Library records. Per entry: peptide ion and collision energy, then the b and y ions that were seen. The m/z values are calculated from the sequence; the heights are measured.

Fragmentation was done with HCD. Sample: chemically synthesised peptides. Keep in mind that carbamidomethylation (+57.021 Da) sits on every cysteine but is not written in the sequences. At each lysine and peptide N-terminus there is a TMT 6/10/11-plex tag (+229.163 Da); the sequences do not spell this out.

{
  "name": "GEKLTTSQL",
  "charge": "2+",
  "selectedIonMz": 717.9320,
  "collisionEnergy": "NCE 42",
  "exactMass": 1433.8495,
  "peaks": [[132.102, 0.100, "y1"], [260.160, 0.110, "y2"], [287.192, 0.220, "b1"], [347.193, 0.040, "y3"], [416.234, 0.660, "b2"], [443.792, 0.610, "b4^2+"], [494.316, 1.000, "b5^2+"], [544.839, 0.870, "b6^2+"], [588.355, 0.990, "b7^2+"], [652.385, 0.530, "b8^2+"], [773.492, 0.320, "b3"], [886.576, 0.200, "b4"], [987.624, 0.130, "b5"], [1088.672, 0.090, "b6"], [1148.672, 0.140, "y8"]]
}

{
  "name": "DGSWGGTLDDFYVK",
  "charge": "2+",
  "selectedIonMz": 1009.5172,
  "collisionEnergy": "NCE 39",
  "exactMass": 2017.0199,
  "peaks": [[345.197, 1.000, "b1"], [376.276, 0.540, "y1"], [402.219, 0.050, "b2"], [475.344, 0.250, "y2"], [489.251, 0.090, "b3"], [638.407, 0.100, "y3"], [675.330, 0.070, "b4"], [732.351, 0.070, "b5"], [785.476, 0.240, "y4"], [789.373, 0.070, "b6"], [890.421, 0.070, "b7"], [900.503, 0.180, "y5"], [1015.530, 0.050, "y6"], [1118.532, 0.080, "b9"], [1233.558, 0.210, "b10"], [1380.627, 0.080, "b11"], [1673.837, 0.070, "y13"]]
}

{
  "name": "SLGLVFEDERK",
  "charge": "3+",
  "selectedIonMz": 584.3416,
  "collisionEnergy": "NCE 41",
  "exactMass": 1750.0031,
  "peaks": [[266.692, 0.210, "y2^2+"], [317.202, 0.250, "b1"], [331.213, 1.000, "y3^2+"], [376.276, 0.340, "y1"], [388.727, 0.090, "y4^2+"], [430.286, 0.120, "b2"], [453.248, 0.010, "y5^2+"], [487.308, 0.480, "b3"], [526.782, 0.030, "y6^2+"], [532.377, 0.030, "y2"], [576.317, 0.030, "y7^2+"], [600.392, 0.640, "b4"], [632.859, 0.020, "y8^2+"], [661.419, 0.100, "y3"], [688.375, 0.020, "b10^2+"], [699.460, 0.390, "b5"], [717.911, 0.060, "y10^2+"], [776.446, 0.030, "y4"], [846.529, 0.080, "b6"], [905.489, 0.030, "y5"], [975.571, 0.060, "b7"], [1052.557, 0.090, "y6"], [1090.598, 0.180, "b8"], [1151.626, 0.070, "y7"], [1219.641, 0.030, "b9"], [1264.710, 0.020, "y8"], [1321.731, 0.040, "y9"], [1434.815, 0.010, "y10"]]
}

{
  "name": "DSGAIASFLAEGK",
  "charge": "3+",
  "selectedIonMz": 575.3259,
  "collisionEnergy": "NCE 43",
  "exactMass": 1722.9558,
  "peaks": [[345.197, 0.070, "b1"], [376.276, 0.170, "y1"], [432.229, 0.030, "b2"], [433.297, 0.640, "y2"], [489.251, 0.090, "b3"], [560.288, 1.000, "b4"], [562.340, 0.440, "y3"], [633.377, 0.540, "y4"], [673.372, 0.500, "b5"], [744.409, 0.300, "b6"], [746.461, 0.100, "y5"], [831.441, 0.360, "b7"], [978.509, 0.100, "b8"]]
}

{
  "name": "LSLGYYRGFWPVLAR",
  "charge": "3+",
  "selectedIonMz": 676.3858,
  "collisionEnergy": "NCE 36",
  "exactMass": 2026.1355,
  "peaks": [[175.119, 1.000, "y1"], [246.156, 0.100, "y2"], [278.184, 0.110, "y5^2+"], [343.254, 0.360, "b1"], [359.240, 0.120, "y3"], [430.286, 0.180, "b2"], [458.309, 0.060, "y4"], [541.813, 0.340, "b7^2+"], [551.319, 0.060, "y9^2+"], [555.361, 0.840, "y5"], [570.324, 0.040, "b8^2+"], [600.392, 0.440, "b4"], [632.851, 0.020, "y10^2+"], [643.858, 0.340, "b9^2+"], [714.383, 0.050, "y11^2+"], [736.898, 0.910, "b10^2+"], [741.441, 0.340, "y6"], [742.893, 0.140, "y12^2+"], [763.455, 0.490, "b5"], [785.424, 0.300, "b11^2+"], [799.436, 0.150, "y13^2+"], [834.959, 0.900, "b12^2+"], [842.952, 0.550, "y14^2+"], [888.509, 0.140, "y7"], [891.501, 0.510, "b13^2+"], [926.518, 0.250, "b6"], [927.019, 0.390, "b14^2+"], [945.531, 0.720, "y8"], [1286.709, 0.030, "b9"], [1427.758, 0.020, "y11"], [1472.789, 0.030, "b10"], [1668.910, 0.050, "b12"]]
}